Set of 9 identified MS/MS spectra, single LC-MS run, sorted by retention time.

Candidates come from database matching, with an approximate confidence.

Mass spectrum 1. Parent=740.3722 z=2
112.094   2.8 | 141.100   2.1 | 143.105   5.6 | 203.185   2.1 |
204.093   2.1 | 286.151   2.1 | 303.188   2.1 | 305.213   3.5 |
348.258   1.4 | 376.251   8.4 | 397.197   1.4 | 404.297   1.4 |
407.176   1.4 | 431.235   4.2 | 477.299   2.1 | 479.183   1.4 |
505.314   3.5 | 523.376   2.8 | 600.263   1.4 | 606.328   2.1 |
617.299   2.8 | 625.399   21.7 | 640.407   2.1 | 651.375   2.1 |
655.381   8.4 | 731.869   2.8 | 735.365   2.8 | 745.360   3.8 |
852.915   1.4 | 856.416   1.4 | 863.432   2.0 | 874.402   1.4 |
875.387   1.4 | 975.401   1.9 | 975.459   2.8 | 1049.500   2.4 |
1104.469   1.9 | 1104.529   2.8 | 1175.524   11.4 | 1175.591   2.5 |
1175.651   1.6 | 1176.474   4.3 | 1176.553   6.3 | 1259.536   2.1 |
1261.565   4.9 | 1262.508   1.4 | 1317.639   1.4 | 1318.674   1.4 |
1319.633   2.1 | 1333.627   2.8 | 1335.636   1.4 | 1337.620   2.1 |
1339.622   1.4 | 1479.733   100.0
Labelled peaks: 431.235 [y3 +QQR]; 617.299 [y5 +GE]; 745.360 [y6 +Q]; 874.402 [y7 +E]; 975.459 [y8 +T]; 376.251 [b1 +(+304.21)-A]; 863.432 [b5]; 1049.500 [b7 +GE]; 286.151 [y2-NH3]; 600.263 [y5-NH3]; 348.258 [a1]; 477.299 [a2]; 731.869 [prec-NH3^2]; 1479.733 [prec]; 305.213 [tag ion]
Peptide call: (+304.21)-AETEQGEQQR
Confidence in the match: high
PTMs: an iTRAQ 8-plex tag on the N-terminus
Elemental formula: C52[13C]7H98N19[15N]O24
Share of listed intensity explained: 53%
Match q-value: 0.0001
Observed mass: 1478.730 Da

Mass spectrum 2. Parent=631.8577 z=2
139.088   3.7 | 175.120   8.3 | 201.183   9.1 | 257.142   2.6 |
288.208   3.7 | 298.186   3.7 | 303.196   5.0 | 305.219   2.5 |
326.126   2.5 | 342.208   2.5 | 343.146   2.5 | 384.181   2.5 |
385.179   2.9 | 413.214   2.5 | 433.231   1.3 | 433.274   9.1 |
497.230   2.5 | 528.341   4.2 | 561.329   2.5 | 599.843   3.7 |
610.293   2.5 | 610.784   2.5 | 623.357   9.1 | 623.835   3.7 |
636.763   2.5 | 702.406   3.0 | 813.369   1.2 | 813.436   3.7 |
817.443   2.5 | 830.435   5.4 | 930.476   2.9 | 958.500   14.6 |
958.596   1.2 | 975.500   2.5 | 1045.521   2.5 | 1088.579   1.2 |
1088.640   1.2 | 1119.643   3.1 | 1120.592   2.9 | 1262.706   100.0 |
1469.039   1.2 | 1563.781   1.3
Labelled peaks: 175.120 [y1 +R]; 288.208 [y2 +L]; 830.435 [y7]; 433.274 [b1 +(+304.21)-Q]; 561.329 [b2 +Q]; 817.443 [b4 +QQ]; 975.500 [b6 +SA]; 1088.579 [b7 +L]; 342.208 [y3-NH3]; 813.436 [y7-NH3]; 958.500 [b6-NH3]; 623.357 [prec-NH3^2]; 1262.706 [prec]; 385.179 [QQQ internal]
Peptide call: (+304.21)-QQQQSALR
Confidence in the match: very high
PTMs: an iTRAQ 8-plex tag on the N-terminus
Elemental formula: C45[13C]7H91N18[15N]O17
Share of listed intensity explained: 68%
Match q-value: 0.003
Observed mass: 1261.701 Da

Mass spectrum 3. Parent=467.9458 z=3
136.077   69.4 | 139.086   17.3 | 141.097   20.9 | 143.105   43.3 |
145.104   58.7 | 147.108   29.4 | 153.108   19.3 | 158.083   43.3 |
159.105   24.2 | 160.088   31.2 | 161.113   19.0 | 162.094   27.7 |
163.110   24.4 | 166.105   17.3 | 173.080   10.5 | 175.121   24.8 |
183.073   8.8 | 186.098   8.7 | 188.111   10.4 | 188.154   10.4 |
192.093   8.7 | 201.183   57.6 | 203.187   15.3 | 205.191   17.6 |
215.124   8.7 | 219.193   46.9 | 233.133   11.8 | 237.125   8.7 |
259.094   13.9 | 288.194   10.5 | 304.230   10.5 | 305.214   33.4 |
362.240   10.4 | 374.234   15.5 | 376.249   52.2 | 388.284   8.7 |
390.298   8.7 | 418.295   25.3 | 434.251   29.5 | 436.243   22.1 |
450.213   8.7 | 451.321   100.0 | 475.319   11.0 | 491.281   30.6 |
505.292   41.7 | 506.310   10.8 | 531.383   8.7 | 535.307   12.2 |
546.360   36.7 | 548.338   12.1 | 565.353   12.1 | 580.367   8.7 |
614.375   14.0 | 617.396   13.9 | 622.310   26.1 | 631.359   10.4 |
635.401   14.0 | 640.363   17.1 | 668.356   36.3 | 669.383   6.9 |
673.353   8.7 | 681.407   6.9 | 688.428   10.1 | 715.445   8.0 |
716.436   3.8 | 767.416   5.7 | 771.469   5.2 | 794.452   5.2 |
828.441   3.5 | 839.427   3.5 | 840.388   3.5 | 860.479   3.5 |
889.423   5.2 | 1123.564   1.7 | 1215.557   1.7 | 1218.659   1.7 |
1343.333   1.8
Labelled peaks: 451.321 [y1 +K(+304.21)]; 635.401 [y3 +PS]; 434.251 [b1 +(+304.21)-E]; 505.292 [b2 +A]; 668.356 [b3 +Y]; 767.416 [b4 +V]; 617.396 [y3-H2O]; 640.363 [a3]; 136.077 [Imm-Y]; 305.214 [tag ion]
Peptide call: (+304.21)-EAYVPSK(+304.21)
Confidence in the match: high
PTMs: an iTRAQ 8-plex tag on the N-terminus and an iTRAQ 8-plex tag on K7
Elemental formula: C50[13C]14H104N14[15N]2O18
Share of listed intensity explained: 25%
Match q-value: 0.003
Observed mass: 1400.816 Da

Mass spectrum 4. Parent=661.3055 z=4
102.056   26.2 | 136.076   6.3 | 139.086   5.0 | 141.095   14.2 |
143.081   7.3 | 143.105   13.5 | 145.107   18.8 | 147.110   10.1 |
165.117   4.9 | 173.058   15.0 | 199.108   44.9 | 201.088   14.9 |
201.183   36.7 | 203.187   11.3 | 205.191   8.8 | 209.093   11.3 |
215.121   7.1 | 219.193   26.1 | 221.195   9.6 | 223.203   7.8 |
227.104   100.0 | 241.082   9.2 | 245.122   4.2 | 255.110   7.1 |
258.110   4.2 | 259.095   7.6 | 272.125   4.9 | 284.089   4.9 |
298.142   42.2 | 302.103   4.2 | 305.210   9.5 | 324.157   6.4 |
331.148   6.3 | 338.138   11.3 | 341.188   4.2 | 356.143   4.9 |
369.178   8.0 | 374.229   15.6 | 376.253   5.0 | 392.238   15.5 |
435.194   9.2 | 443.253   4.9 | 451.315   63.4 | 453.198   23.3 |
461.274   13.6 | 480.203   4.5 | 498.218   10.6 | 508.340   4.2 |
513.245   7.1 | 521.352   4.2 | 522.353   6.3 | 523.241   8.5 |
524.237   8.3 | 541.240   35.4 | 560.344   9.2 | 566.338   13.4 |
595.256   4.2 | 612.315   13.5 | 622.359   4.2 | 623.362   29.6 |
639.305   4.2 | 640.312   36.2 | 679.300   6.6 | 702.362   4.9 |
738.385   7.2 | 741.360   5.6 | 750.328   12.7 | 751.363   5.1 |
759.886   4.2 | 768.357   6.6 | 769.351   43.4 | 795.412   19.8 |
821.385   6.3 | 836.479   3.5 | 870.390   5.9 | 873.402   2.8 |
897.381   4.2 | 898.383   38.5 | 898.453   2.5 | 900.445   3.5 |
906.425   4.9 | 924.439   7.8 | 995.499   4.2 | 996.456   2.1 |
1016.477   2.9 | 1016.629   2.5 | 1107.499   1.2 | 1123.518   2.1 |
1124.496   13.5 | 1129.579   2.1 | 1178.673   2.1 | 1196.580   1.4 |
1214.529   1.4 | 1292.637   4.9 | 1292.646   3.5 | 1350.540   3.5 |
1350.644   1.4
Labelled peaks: 451.315 [y1 +K(+304.21)]; 566.338 [y2 +D]; 623.362 [y3 +G]; 738.385 [y4 +D]; 795.412 [y5 +G]; 995.499 [y7 +AE]; 1292.637 [y10 +PEA]; 392.238 [b1 +(+304.21)-S]; 541.240 [b2 +C(+45.99)]; 640.312 [b3 +V]; 769.351 [b4 +E]; 898.383 [b5 +E]; 1124.496 [b7 +PE]; 751.363 [y12-NH3^2]; 523.241 [b2-H2O]; 513.245 [a2]; 612.315 [a3]; 258.110 [AEG internal]; 272.125 [EAA internal]; 356.143 [EEP internal]; 369.178 [PEAA internal]; 453.198 [EPEP internal]; 498.218 [PEAAE internal]; 524.237 [PEPEA internal]; 102.056 [Imm-E]; 305.210 [tag ion]
Peptide call: (+304.21)-SC(+45.99)VEEPEPEPEAAEGDGDK(+304.21)
Confidence in the match: very high
PTMs: an iTRAQ 8-plex tag on the N-terminus, methylthio (MMTS) blocking on C2 and an iTRAQ 8-plex tag on K19
Elemental formula: C95[13C]14H172N26[15N]2O43S2
Share of listed intensity explained: 40%
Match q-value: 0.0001
Observed mass: 2641.193 Da

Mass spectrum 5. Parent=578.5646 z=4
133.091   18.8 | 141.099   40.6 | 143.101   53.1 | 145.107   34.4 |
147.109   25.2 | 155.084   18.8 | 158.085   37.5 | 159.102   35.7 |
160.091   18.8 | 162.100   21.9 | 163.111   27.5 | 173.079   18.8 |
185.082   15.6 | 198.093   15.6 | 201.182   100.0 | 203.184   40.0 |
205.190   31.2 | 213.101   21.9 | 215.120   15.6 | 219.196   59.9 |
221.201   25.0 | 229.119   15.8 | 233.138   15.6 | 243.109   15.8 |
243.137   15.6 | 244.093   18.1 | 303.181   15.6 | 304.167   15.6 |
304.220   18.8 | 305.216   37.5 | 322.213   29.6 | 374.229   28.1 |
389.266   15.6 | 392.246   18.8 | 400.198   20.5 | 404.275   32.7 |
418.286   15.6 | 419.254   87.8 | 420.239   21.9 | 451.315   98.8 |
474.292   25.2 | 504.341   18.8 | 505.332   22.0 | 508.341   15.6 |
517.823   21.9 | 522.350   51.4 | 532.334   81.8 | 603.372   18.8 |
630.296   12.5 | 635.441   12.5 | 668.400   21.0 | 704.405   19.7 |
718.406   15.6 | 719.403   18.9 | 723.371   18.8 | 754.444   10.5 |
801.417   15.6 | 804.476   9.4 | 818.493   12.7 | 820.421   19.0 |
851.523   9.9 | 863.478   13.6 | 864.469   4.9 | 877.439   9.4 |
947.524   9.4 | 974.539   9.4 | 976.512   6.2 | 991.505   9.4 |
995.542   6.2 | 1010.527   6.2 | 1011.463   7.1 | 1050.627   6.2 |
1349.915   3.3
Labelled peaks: 451.315 [y1 +K(+304.21)]; 522.350 [y2 +A]; 635.441 [y3 +I]; 419.254 [b1 +(+304.21)-N]; 532.334 [b2 +L]; 991.505 [b6]; 505.332 [y2-NH3]; 504.341 [a2]
Peptide call: (+304.21)-NLTEDNSQNQDLIAK(+304.21)
Confidence in the match: high
PTMs: an iTRAQ 8-plex tag on the N-terminus and an iTRAQ 8-plex tag on K15
Elemental formula: C83[13C]14H163N27[15N]2O35
Share of listed intensity explained: 22%
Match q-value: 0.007
Observed mass: 2310.229 Da

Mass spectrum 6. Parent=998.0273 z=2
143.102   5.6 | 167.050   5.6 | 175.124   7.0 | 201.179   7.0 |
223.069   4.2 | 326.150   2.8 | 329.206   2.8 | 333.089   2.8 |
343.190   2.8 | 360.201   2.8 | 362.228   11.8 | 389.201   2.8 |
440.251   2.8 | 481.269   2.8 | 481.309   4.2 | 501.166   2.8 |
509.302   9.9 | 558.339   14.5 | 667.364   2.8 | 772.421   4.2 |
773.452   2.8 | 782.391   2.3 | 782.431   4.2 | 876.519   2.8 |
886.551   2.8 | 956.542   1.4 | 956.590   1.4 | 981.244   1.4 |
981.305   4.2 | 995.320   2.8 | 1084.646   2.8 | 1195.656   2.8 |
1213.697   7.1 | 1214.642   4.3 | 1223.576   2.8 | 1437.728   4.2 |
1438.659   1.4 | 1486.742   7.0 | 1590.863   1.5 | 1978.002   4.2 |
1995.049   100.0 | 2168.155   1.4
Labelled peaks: 360.201 [y3 +ANR]; 558.339 [y5 +VV]; 772.421 [y7 +VD]; 956.542 [y9 +AI]; 1486.742 [y14]; 362.228 [b1 +(+304.21)-G]; 509.302 [b2 +F]; 667.364 [b4 +GT]; 782.391 [b5 +D]; 1437.728 [b11]; 1195.656 [y11-H2O]; 481.309 [a2]
Peptide call: (+304.21)-GFGTDEQAIVDVVANR
Confidence in the match: very high
PTMs: an iTRAQ 8-plex tag on the N-terminus
Elemental formula: C79[13C]7H139N24[15N]O29
Share of listed intensity explained: 25%
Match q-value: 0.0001
Observed mass: 1994.040 Da

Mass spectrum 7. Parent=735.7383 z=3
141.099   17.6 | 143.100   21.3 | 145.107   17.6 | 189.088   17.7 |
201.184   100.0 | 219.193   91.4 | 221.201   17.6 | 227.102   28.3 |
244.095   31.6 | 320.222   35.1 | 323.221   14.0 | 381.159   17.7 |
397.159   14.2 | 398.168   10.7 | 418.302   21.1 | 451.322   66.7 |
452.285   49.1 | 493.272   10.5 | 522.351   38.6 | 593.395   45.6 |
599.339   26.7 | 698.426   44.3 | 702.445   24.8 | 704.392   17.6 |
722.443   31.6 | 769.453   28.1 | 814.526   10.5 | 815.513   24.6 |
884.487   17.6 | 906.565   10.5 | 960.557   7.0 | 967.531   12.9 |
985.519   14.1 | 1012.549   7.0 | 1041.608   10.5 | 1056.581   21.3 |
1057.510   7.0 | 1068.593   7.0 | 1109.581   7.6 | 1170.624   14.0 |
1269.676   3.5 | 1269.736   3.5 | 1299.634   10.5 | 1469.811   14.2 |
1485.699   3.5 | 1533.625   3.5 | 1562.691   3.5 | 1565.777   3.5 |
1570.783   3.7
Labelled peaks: 451.322 [y1 +K(+304.21)]; 522.351 [y2 +A]; 593.395 [y3 +A]; 722.443 [y4 +E]; 906.565 [y6 +AL]; 452.285 [b1 +(+304.21)-F]; 599.339 [b2 +F]; 698.426 [b3 +V]; 769.453 [b4 +A]; 884.487 [b5 +D]; 985.519 [b6 +T]; 1056.581 [b7 +A]; 1170.624 [b8 +N]; 1299.634 [b9 +E]; 967.531 [b6-H2O]; 244.095 [NE internal]
Peptide call: (+304.21)-FFVADTANEALEAAK(+304.21)
Confidence in the match: very high
PTMs: an iTRAQ 8-plex tag on the N-terminus and an iTRAQ 8-plex tag on K15
Elemental formula: C86[13C]14H157N23[15N]2O30
Share of listed intensity explained: 44%
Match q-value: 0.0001
Observed mass: 2204.193 Da

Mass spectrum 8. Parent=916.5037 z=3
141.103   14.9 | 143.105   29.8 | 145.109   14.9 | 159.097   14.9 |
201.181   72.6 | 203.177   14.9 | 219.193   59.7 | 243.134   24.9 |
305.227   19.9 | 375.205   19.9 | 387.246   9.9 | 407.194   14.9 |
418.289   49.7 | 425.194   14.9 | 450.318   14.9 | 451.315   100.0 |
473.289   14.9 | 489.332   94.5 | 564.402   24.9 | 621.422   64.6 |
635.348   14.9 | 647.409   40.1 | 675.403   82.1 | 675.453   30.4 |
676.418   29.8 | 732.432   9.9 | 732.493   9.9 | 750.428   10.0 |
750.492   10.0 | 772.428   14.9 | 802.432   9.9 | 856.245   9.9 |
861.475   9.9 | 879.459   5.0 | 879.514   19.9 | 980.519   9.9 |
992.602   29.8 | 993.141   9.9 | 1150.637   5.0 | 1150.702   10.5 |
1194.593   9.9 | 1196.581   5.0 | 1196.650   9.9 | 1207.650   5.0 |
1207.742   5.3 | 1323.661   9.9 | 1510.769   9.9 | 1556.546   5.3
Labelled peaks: 451.315 [y1 +K(+304.21)]; 564.402 [y2 +I]; 621.422 [y3 +G]; 879.514 [y5 +EE]; 992.602 [y6 +L]; 418.289 [b1 +(+304.21)-I]; 489.332 [b2 +A]; 675.403 [b3 +W]; 1196.650 [b8]; 647.409 [a3]; 243.134 [EL internal]
Peptide call: (+304.21)-IAWPPPTELGSSGSALEEGIK(+304.21)
Confidence in the match: high
PTMs: an iTRAQ 8-plex tag on the N-terminus and an iTRAQ 8-plex tag on K21
Elemental formula: C110[13C]14H199N29[15N]2O38
Share of listed intensity explained: 48%
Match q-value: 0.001
Observed mass: 2746.489 Da

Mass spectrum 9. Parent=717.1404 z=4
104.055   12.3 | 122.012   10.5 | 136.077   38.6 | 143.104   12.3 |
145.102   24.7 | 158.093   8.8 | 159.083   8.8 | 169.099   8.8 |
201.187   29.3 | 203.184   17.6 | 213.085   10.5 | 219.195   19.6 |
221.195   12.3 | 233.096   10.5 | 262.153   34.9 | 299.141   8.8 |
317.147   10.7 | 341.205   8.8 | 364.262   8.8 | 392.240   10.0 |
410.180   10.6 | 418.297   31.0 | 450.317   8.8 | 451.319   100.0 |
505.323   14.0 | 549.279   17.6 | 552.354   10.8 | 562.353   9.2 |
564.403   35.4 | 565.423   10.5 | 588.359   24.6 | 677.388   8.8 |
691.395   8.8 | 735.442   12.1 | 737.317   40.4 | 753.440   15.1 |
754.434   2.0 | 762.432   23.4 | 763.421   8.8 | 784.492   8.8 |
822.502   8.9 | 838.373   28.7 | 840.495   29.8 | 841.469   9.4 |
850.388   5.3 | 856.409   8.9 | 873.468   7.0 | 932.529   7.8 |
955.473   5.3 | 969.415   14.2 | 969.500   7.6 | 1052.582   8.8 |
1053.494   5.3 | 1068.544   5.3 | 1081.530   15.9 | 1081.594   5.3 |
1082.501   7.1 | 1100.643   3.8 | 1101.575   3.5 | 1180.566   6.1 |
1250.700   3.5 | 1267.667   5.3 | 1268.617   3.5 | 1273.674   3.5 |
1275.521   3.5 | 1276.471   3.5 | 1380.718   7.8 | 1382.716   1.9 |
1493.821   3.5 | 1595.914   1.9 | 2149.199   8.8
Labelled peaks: 451.319 [y1 +K(+304.21)]; 564.403 [y2 +I]; 784.492 [y4 +GY]; 1101.575 [y7 +SDD]; 1273.674 [y9 +TA]; 392.240 [b1 +(+304.21)-S]; 505.323 [b2 +L]; 753.440 [b4 +TF]; 1267.667 [b9]; 1380.718 [b10 +L]; 1493.821 [b11 +L]; 588.359 [b3-H2O]; 735.442 [b4-H2O]; 136.077 [Imm-Y]
Peptide call: (+304.21)-SLTFSPDSQLLVTASDDGYIK(+304.21)
Confidence in the match: very high
PTMs: an iTRAQ 8-plex tag on the N-terminus and an iTRAQ 8-plex tag on K21
Elemental formula: C114[13C]14H205N29[15N]2O42
Share of listed intensity explained: 30%
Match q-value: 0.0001
Observed mass: 2864.532 Da

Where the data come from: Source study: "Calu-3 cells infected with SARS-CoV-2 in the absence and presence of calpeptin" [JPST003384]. In terms of species, the sample is from Homo sapiens. Proteolysis: trypsin. MS used: TripleTOF 5600.